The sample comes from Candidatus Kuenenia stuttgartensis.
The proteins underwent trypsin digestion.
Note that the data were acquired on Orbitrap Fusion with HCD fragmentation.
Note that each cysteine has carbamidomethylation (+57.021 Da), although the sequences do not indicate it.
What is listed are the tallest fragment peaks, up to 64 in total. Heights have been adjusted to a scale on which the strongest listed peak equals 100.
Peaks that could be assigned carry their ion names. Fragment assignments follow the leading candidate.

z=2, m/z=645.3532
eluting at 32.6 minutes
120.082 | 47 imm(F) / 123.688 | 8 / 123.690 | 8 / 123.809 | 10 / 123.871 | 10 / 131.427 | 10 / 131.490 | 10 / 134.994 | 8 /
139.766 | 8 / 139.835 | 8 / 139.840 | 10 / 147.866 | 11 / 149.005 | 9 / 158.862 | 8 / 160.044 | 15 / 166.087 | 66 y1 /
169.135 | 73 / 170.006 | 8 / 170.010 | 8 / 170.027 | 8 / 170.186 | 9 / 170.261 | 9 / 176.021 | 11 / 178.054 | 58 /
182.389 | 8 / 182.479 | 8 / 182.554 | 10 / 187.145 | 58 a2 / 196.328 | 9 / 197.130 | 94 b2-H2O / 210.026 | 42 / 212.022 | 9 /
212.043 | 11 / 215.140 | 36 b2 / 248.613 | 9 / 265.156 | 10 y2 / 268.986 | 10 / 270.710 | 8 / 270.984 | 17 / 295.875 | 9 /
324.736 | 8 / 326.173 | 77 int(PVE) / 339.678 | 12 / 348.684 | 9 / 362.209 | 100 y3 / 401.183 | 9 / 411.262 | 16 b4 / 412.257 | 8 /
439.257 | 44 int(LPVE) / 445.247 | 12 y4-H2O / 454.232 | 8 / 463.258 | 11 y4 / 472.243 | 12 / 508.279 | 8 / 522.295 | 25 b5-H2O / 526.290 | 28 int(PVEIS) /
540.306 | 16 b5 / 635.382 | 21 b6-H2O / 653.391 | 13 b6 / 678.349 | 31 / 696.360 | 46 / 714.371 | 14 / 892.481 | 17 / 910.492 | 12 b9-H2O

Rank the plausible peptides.
1. TLPVEISSTPVF | 99%